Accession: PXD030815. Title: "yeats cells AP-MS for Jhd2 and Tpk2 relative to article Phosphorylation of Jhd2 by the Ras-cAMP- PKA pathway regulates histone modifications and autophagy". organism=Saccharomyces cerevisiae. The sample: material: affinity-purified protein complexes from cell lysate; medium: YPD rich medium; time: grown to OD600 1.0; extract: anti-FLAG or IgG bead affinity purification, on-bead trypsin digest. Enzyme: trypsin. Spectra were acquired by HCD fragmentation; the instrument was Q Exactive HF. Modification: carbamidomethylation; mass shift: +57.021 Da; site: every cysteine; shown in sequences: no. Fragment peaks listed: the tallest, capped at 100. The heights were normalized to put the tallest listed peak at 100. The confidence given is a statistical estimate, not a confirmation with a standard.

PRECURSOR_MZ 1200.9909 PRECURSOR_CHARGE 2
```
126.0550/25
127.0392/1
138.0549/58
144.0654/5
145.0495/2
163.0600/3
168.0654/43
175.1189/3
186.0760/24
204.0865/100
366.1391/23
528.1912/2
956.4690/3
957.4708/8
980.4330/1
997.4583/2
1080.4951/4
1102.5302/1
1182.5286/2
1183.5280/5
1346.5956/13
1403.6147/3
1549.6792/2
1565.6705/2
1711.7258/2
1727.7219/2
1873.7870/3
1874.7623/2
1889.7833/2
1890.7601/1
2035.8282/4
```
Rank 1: unidentified
Precursor neutral mass: 2399.967 Da